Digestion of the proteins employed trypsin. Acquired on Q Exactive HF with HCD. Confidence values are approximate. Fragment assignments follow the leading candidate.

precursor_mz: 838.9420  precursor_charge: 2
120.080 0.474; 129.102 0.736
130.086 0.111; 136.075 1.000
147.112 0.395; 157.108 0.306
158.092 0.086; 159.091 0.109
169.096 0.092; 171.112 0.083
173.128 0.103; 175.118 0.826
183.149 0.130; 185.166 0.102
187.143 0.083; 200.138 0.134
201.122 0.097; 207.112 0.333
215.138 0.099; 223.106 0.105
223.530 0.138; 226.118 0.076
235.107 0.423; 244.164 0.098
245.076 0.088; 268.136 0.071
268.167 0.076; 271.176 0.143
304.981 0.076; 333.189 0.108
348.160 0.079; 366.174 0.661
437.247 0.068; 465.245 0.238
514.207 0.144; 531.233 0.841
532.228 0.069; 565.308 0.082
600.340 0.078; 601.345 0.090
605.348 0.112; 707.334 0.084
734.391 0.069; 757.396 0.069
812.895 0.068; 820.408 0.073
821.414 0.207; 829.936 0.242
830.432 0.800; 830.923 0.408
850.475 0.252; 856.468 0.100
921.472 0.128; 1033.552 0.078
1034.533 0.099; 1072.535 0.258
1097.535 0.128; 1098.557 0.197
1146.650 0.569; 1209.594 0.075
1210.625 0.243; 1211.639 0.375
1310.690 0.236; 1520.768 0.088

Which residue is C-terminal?
Arginine, symbol R.

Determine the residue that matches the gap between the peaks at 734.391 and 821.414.
The spacing comes out at 87.023. That corresponds to serine (S), residue mass 87.032.

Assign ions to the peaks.
y1 175.118 | y5 605.348 | y6 734.391 | y7 821.414 | y9 1033.552 | y10 1146.650 | y13 1520.768 | b4 531.233 | b6 757.396 | b7 856.468 | b9 1072.535 | y1-H2O 157.108 | y1-NH3 158.092 | y2-NH3 271.176 | y10-NH3++ 565.308 | b2-NH3 268.136 | b4-NH3 514.207 | precursor-H2O++ 829.936 | precursor-NH3++ 830.432

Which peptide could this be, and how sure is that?
RQMDIIVSEVSMIR, probability 99%

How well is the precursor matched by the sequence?
theoretical_mz=838.9447; error=-3.3 ppm.

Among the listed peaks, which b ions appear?
b4, b6, b7 and b9.